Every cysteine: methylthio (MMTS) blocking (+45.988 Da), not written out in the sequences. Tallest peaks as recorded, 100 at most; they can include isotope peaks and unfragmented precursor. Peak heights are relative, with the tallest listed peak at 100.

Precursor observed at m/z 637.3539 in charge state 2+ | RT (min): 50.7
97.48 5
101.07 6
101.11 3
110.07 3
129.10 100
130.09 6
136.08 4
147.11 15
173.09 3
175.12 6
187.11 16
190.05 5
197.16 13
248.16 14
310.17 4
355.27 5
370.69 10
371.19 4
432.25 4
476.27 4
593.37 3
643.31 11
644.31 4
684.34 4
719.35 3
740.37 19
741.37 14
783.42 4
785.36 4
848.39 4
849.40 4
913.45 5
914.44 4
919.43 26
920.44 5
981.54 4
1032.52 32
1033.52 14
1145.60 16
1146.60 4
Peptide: KIIAENEDITK
Conf.: 99%
Alternatives: -
Modifications: none | Formula: C55H96N14O20 | Share of listed intensity explained: 63% | Source protein: Suppressor of yeast profilin deletion (SYP1, P25623) | Protein's organism: Saccharomyces cerevisiae | Order not fixed by the main ion series: N6-E7
Fragment annotation: 147.11: y1 | 248.16: y2 | 476.27: y4 | 719.35: y6 | 848.39: y7 | 919.43: y8 | 1032.52: y9 | 1145.60: y10 | 355.27: b3 | 913.45: b8 | 129.10: y1-H2O | 130.09: y1-NH3 | 101.11: a1 | 849.40: y7 M+1 | 920.44: y8 M+1 | 1033.52: y9 M+1 | 1146.60: y10 M+1

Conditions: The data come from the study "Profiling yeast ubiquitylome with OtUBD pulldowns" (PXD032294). The analysed material came from Saccharomyces cerevisiae. The sample: material: whole cell lysate, affinity pulldown eluate; medium: YPD; time: mid-exponential phase. Digested with trypsin. Measurements were performed with Q Exactive as the instrument.